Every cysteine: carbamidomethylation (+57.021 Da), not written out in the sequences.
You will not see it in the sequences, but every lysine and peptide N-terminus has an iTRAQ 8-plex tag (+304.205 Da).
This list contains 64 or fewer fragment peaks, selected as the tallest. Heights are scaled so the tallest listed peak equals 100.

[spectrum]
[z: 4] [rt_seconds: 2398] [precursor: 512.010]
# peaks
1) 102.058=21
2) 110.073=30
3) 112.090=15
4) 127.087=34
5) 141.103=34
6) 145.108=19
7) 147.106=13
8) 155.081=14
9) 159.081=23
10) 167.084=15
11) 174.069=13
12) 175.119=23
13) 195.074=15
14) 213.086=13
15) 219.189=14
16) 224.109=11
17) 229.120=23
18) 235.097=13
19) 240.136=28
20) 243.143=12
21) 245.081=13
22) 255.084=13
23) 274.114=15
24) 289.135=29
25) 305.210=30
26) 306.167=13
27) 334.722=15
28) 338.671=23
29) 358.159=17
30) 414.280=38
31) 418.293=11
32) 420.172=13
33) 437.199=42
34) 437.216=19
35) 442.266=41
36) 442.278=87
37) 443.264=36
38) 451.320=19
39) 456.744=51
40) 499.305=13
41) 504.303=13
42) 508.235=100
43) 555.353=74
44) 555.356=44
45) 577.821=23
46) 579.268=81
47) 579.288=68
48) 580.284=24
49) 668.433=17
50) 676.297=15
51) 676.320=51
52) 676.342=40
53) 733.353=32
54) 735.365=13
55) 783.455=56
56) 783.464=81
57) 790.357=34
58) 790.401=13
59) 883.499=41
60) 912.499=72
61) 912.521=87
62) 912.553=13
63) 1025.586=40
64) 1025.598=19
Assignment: HILDEIETGGPAAMMR - 0.99
Theoretical neutral mass: 2044.0388 Da
Cleavages seen: 14 of 15
Measured neutral mass: 2044.011 Da
Order not fixed by the main ion series: none
Peaks accounted for: 508.235 y4, 579.268 y5, 783.464 b4, 912.499 b5, 676.320 y6, 555.356 b2, 437.199 y3, 442.266 b1, 414.280 a1, 127.087 int. GP-CO, 790.357 y8, 733.353 y7, 110.073 imm H, 305.210 intact tag, 289.135 y2-NH3, 175.119 y1, 577.821 b7^2, 338.671 y6^2, 229.120 int. LD, 1025.598 b6, 358.159 int. LDE, 668.433 b3, 334.722 b3^2, 155.081 int. GP, 504.303 b6-H2O^2, 420.172 y3-NH3

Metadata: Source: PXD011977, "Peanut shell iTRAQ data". Material from Arachis hypogaea was analysed. Proteins were proteolysed with trypsin. Mass spectrometer used: TripleTOF 5600.